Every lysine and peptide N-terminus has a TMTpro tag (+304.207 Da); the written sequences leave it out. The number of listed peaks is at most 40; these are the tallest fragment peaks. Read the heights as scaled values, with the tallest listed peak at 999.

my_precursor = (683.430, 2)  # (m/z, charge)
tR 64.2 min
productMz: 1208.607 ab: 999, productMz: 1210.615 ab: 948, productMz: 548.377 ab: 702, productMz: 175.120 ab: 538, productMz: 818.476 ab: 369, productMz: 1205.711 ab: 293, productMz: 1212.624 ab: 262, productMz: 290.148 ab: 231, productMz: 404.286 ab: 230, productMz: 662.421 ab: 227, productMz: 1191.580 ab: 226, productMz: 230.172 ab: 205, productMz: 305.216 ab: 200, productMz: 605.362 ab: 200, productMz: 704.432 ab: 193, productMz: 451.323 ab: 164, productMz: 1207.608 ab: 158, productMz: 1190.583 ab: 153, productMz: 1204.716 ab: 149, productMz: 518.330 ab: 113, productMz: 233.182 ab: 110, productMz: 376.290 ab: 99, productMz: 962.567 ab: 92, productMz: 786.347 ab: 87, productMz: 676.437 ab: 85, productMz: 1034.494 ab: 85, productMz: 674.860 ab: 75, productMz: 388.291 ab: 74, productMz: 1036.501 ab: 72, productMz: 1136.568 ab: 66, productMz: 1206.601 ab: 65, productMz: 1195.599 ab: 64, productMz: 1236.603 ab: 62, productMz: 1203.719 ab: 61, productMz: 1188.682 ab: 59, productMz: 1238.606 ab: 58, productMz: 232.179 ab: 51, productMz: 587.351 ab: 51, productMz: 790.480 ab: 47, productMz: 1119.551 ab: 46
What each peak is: y1 +K at 451.323, y2 +P at 548.377, y3 +N at 662.421, y6 +NSV at 962.567, b1 +V at 404.286, b2 +N at 518.330, b3 +S at 605.362, b4 +V at 704.432, b5 +N at 818.476, b3-H2O at 587.351, a1 at 376.290, a4 at 676.437, a5 at 790.480, cleaved tag at 305.216
Likeliest peptide: VNSVNPK, probability 99%
Modified residues: only the fixed ones | Calculated monoisotopic mass: 1364.8273 Da | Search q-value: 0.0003 | Protein match: Zinc finger protein 280C (Znf280c, Q6P3Y5) | Location: 187-193

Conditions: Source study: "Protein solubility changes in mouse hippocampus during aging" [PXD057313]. Organism: Mus musculus. Recorded for this sample: run type: fraction series; material: hippocampus; fraction: 1. Digestion of the proteins employed trypsin. Which instrument and fragmentation? Orbitrap Exploris 480 and HCD.